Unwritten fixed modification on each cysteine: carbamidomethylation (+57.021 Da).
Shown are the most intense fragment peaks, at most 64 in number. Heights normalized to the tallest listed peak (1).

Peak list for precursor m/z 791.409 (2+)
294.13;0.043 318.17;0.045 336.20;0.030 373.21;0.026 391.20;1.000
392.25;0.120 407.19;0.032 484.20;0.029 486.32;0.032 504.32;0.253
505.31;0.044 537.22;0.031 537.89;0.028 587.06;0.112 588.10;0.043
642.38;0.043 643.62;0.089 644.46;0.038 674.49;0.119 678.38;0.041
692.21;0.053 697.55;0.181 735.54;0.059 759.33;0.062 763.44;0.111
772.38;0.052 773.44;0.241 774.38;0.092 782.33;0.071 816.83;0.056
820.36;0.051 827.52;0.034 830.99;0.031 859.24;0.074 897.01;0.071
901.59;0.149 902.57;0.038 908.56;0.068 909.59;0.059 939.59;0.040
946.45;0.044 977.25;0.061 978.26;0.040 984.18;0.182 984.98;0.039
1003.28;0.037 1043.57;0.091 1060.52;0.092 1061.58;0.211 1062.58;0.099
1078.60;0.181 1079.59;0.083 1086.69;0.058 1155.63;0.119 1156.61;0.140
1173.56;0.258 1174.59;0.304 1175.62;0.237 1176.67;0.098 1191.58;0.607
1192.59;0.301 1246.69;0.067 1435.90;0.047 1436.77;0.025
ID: STFANCINGLIPFK
Confidence: 99%
Modified residues: only the fixed ones
Chemical formula: C72H112N18O20S
Explained intensity: 66%
Bonds covered: 9 of 13
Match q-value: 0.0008
From protein: Putative ABC transporter ATP-binding protein SAV2684 (SAV2684, Q99QV7)
Species: Staphylococcus aureus
Precursor neutral mass: 1580.803 Da
Identified fragments: y2 (294.13); b3-H2O (318.17); b3 (336.20); y3-H2O (373.21); y3 (391.20); y3 13C (392.25); b4 (407.19); y4-H2O (486.32); y4 (504.32); y4 13C (505.31); y6 (674.49); y12++ (697.55); y8 (901.59); y8 13C (902.57); y9-H2O (1043.57); b10-H2O (1060.52); y9 (1061.58); y9 13C (1062.58); b10 (1078.60); b10 13C (1079.59); b11-H2O (1173.56); b11-NH3 (1174.59); y10 (1175.62); y10 13C (1176.67); b11 (1191.58); b11 13C (1192.59); y11 (1246.69)

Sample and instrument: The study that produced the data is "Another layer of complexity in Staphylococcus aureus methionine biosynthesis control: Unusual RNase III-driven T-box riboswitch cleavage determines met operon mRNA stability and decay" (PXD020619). Species sampled: Staphylococcus aureus subsp. aureus str. Newman. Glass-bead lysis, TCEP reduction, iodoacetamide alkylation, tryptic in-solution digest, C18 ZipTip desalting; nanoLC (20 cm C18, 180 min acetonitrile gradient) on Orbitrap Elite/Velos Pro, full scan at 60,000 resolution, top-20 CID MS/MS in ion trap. Experimental condition: strain: Newman; material: cells; medium: chemically defined medium without methionine; treatment: methionine addition after methionine deprivation; dose: 10 mM methionine. For digestion, trypsin was used. Fragments were measured at unit resolution, so match them within 0.5 m/z.